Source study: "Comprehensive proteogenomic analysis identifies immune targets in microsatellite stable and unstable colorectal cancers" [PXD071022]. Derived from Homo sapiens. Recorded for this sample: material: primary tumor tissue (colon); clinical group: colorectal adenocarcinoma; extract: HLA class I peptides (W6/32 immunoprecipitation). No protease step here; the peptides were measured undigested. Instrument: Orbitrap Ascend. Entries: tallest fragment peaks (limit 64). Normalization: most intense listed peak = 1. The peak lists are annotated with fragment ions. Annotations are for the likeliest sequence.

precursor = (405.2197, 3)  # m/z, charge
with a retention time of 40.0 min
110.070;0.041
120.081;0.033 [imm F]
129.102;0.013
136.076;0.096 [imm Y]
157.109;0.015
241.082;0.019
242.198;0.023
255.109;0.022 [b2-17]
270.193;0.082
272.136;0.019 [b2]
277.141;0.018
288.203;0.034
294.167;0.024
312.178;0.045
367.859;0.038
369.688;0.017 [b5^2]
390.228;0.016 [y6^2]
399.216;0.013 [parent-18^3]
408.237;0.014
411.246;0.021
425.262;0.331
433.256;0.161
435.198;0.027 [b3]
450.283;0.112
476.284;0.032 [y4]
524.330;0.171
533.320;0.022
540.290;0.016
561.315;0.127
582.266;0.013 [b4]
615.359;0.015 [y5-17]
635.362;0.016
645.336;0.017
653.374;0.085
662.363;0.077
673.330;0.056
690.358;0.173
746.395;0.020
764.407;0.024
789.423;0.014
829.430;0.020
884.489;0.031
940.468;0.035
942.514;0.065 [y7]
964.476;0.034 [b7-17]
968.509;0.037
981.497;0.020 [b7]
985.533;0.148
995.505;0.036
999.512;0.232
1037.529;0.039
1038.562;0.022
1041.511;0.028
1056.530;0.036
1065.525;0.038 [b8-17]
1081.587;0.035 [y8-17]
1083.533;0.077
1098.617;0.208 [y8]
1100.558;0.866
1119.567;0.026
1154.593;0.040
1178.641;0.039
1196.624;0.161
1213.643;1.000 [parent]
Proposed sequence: DRYFRSRTL
How sure: 90%
PTMs: none
Monoisotopic mass: 1212.6364 Da
Explained intensity: 32%
Bond coverage: 6 of 8
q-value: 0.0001
Protein: Metabotropic glutamate receptor 8 (GRM8, O00222)
Position in protein: 342-350
Taxon: Homo sapiens
Measured neutral mass: 1212.637 Da
Order not shown by the fragments: S6-R7, T8-L9
Probable co-eluting peptide: RLYQEVHRL (3+), giving 270.193 b2 | 288.203 y2 | 425.262 y3 | 433.256 b3 | 524.330 y4 | 561.315 b4 | 653.374 y5 | 690.358 b5 | 789.423 b6